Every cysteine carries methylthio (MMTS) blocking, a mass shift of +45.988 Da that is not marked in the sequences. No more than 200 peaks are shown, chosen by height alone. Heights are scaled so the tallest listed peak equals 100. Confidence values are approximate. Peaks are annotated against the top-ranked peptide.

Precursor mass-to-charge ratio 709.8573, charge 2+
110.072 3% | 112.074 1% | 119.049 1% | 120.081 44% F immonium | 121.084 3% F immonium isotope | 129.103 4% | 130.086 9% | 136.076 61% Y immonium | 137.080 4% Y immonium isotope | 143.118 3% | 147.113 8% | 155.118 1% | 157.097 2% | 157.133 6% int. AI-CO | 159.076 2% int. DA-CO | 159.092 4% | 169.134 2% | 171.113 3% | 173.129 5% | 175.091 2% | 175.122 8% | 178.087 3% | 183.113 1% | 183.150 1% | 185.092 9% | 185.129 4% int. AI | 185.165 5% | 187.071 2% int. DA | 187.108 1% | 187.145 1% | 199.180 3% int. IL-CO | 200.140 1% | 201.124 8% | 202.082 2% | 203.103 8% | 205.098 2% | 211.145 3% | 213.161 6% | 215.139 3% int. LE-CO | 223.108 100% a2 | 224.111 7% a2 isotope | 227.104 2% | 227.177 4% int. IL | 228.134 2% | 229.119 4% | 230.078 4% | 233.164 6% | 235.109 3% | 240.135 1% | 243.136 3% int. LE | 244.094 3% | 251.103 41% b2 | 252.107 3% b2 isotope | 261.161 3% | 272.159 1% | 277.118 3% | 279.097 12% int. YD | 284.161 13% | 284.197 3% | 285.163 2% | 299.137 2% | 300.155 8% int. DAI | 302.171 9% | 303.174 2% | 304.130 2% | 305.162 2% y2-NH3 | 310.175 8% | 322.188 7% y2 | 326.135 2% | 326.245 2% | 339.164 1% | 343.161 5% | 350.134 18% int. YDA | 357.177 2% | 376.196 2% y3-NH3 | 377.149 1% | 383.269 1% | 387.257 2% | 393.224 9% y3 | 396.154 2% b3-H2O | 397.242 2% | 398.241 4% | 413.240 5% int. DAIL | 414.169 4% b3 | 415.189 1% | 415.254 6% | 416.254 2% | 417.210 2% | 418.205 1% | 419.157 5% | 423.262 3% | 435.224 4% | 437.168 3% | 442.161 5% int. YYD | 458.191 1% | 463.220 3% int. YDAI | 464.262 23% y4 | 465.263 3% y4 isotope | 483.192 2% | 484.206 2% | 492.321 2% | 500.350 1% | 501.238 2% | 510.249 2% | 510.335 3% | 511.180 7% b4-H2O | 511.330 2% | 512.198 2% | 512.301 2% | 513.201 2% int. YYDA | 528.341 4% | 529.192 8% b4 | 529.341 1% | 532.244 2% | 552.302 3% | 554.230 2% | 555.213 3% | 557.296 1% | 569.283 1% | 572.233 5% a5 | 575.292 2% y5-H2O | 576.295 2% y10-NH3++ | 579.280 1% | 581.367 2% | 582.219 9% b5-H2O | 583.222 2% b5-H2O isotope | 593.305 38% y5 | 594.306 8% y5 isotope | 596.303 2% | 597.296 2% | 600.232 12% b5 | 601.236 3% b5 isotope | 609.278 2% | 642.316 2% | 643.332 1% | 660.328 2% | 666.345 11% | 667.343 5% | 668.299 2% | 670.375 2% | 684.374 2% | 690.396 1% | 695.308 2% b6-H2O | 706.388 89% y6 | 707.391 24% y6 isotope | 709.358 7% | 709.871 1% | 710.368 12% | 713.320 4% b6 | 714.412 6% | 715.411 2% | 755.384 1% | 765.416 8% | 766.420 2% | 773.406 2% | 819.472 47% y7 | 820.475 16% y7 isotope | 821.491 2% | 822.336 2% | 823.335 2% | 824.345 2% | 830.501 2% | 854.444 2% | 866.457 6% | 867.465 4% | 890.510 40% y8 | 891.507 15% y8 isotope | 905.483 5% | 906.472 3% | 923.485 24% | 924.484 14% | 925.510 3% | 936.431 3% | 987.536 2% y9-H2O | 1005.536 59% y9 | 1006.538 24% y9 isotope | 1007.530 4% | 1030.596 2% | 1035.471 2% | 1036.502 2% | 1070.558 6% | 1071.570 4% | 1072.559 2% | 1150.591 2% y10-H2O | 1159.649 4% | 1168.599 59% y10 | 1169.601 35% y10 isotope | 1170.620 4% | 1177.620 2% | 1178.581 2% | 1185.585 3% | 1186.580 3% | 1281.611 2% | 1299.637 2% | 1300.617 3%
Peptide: SYYDAILEAAFR
Confidence in the match: confident
Lower-ranked matches: none
Mods: none
Molecular formula: C66H95N15O20
Error: +8.6 ppm
Share of listed intensity explained: 66%
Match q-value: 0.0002
Observed mass: 1417.700 Da
Stretches of unproven order: S1-Y2, F11-R12
Likely co-fragmented peptide: TTVLLADINDFGTVNEIYK, 3+, precursor 709.38. Ions: y1 147.11, b2 203.10, b3 302.17, y2 310.18, b4 415.25, y3 423.26, b5 528.34, y4 552.30, y5 666.35, y6 765.42, y7 866.46, y8 923.49, y9 1070.56, y10 1185.59

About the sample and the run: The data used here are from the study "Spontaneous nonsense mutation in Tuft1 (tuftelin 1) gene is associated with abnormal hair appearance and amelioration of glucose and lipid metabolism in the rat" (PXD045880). Species sampled: Rattus norvegicus. Sample conditions: strain: BXH6 recombinant inbred; material: liver; genotype: wild type. Digestion: trypsin. The instrument in this experiment was Orbitrap Exploris 480; ions were fragmented by HCD.